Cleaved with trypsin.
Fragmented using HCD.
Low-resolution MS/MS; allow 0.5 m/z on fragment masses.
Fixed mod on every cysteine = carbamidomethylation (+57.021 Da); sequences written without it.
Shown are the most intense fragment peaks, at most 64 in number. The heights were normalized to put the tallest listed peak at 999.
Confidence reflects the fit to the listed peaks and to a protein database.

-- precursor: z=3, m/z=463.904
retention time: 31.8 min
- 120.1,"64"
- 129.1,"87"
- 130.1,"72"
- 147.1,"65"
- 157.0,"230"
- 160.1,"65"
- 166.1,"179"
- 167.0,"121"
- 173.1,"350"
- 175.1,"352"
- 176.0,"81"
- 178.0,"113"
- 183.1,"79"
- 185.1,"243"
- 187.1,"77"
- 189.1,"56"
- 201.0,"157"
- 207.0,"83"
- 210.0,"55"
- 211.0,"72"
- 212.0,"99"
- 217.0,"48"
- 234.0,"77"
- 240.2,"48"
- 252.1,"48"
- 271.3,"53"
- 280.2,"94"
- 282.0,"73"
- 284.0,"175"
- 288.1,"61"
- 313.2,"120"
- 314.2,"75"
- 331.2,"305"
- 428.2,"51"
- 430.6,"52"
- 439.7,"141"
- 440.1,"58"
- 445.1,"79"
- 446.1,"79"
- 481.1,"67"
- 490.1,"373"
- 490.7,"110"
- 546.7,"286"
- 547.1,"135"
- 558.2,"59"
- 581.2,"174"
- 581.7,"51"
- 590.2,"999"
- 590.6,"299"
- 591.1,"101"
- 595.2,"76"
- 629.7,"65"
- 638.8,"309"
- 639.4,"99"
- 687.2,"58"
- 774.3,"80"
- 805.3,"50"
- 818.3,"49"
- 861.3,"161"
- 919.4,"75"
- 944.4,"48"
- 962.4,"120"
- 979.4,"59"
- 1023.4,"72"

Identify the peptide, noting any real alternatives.
LPSLTSSEEDRR
How sure: high, 99%
Alternative assignments: nothing close

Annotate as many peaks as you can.
157.0,y1-H2O
166.1,y2++
175.1,y1
183.1,a2
211.0,b2
280.2,b3-H2O
313.2,y2-H2O
331.2,y2
428.2,y3-H2O
439.7,y7++
446.1,y3
490.1,y8++
546.7,y9++
581.2,y10-H2O++ or b6-H2O
590.2,y10++
638.8,y11++
774.3,y6-NH3
861.3,y7-NH3
944.4,b9
962.4,y8-NH3
979.4,y8

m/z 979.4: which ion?
Ion y8 is the peak at m/z 979.4: the last 8 residues (TSSEEDRR), charge 1+.

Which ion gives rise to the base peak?
The peak at m/z 590.2 is assigned to y10++, which represents the last 10 residues (SLTSSEEDRR), charge 2+.

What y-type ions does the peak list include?
y1, y2, y3, y7, y8, y9, y10 and y11.

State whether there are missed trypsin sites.
Uncut after R11; total 1.